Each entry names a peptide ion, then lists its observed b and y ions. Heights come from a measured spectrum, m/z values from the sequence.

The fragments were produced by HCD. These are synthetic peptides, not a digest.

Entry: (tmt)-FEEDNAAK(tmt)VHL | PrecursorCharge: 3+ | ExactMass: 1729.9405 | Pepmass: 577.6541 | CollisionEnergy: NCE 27
#Product m/z	Intensity	label
1006.468	13	b7+
935.431	38	b6+
864.394	76	b5+
796.524	51	y5+
750.351	190	b4+
731.901	999	b9++
725.487	63	y4+
682.367	594	b8++
635.324	51	b3+
613.341	25	y9++
548.819	63	y8++
506.281	38	b2+
491.306	468	y7++
434.284	76	y6++
398.766	126	y5++
377.239	25	b1+
368.229	177	y3+
363.247	89	y4++
269.161	784	y2+

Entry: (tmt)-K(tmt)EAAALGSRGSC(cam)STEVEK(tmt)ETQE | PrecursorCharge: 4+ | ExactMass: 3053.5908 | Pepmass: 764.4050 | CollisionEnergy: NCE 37
#Product m/z	Intensity	label
1234.592	135	y21++
1220.621	154	y8+
1170.071	173	y20++
1134.552	211	y19++
1099.034	269	y18++
1096.573	403	b17++
1091.578	269	y7+
1032.051	269	b16++
992.510	403	y6+
982.517	692	b15++
927.167	384	b20+++
893.484	577	b19+++
863.467	519	y5+
850.470	384	b18+++
731.384	384	b17+++
688.370	365	b16+++
655.347	999	b15+++
612.333	154	b14+++
593.863	173	b8++
578.650	154	b13+++
550.347	135	b7++
521.837	327	b6++
465.295	423	b5++
448.278	211	b9+++
429.776	461	b4++
394.258	403	b3++
377.167	115	y3+
358.739	884	b2++
294.218	192	b1++
276.119	269	y2+
148.060	211	y1+

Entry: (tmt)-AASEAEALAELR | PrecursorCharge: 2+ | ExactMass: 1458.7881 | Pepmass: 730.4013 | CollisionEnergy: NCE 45
#Product m/z	Intensity	label
1285.684	20	b11+
1159.595	40	y11+
1088.558	30	y10+
972.520	50	b8+
872.484	90	y8+
859.436	370	b7+
801.446	30	y7+
788.399	509	b6+
672.404	160	y6+
659.356	400	b5+
601.367	50	y5+
588.319	509	b4+
488.283	50	y4+
459.276	160	b3+
417.246	50	y3+
372.244	230	b2+
301.207	470	b1+
288.203	719	y2+
175.119	999	y1+

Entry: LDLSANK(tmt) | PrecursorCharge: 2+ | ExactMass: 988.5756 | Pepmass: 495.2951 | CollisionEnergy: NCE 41
#Product m/z	Intensity	label
876.499	60	y6+
761.472	100	y5+
648.388	929	y4+
561.356	779	y3+
490.319	999	y2+
376.276	659	y1+
342.202	40	b3+
229.118	799	b2+

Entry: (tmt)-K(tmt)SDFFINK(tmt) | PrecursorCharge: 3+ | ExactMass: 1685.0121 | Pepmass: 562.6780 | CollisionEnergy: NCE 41
#Product m/z	Intensity	label
1196.708	20	b6+
1099.599	40	y7+
1083.624	60	b5+
1012.567	20	y6+
936.555	60	b4+
897.540	100	y5+
789.487	150	b3+
750.471	80	y4+
655.879	20	b7++
603.403	150	y3+
598.858	20	b6++
587.428	40	b1+
542.316	170	b5++
490.319	310	y2+
468.781	170	b4++
395.247	999	b3++
376.276	150	y1+
337.734	10	b2++
294.218	20	b1++

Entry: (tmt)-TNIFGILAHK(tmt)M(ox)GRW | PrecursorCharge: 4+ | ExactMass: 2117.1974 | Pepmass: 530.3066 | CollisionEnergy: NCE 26
#Product m/z	Intensity	label
1059.640	10	b8+
988.603	20	b7+
875.519	170	b6+
780.937	160	y11++
762.435	380	b5+
707.403	999	y10++
705.413	80	b4+
678.892	110	y9++
622.350	659	y8++
598.853	30	b9++
567.669	10	b11+++
565.808	679	y7++
558.655	20	y12+++
558.345	879	b3+
520.961	260	y11+++
518.657	90	b10+++
471.938	190	y10+++
461.760	80	y5++
452.931	100	y9+++
445.261	370	b2+
415.236	220	y8+++
377.541	60	y7+++
353.862	60	y6+++
205.097	20	y1+